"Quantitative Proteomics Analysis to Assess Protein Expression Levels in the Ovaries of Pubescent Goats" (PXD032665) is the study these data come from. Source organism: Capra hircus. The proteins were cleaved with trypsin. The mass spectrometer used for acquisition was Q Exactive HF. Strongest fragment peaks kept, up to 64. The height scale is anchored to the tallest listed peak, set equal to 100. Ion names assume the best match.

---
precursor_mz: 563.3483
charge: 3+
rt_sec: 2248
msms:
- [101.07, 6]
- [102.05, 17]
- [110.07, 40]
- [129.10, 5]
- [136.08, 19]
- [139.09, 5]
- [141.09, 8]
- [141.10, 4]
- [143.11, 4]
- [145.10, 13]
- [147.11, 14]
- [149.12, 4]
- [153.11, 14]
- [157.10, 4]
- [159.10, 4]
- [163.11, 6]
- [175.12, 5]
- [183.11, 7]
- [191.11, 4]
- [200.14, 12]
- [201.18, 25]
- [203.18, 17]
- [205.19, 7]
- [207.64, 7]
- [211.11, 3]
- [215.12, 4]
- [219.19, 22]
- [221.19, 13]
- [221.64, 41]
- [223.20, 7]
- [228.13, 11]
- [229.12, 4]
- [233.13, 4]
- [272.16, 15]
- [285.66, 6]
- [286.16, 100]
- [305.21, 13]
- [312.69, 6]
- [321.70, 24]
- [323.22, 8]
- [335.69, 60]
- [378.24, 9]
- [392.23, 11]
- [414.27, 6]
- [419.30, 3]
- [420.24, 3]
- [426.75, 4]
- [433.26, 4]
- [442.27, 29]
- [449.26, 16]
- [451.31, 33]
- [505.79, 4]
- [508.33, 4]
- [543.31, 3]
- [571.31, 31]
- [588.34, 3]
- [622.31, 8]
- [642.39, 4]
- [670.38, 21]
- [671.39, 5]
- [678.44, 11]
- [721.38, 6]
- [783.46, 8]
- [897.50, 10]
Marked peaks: immonium E = 102.05, immonium H = 110.07, internal IN-CO = 200.14, internal EV-H2O = 211.11, b1++ = 221.64, internal IN = 228.13, internal EV = 229.12, b2++ = 286.16, intact tag = 305.21, b3++ = 335.69, b4++ = 392.23, a1+ = 414.27, b1+ = 442.27, b5++ = 449.26, y1+ = 451.31, b6++ = 505.79, a2+ = 543.31, b2+ = 571.31, a3+ = 642.39, b3+ = 670.38, y3+ = 678.44, b4+ = 783.46, b5+ = 897.50
Leading candidate: [iTRAQ8plex]-HEVININLK[iTRAQ8plex] [99%]
Formula: C62[13C]14H130N20[15N]2O20 | Mass error: -0.7 ppm | Bonds covered: 7 of 8 | Precursor neutral mass: 1687.023 Da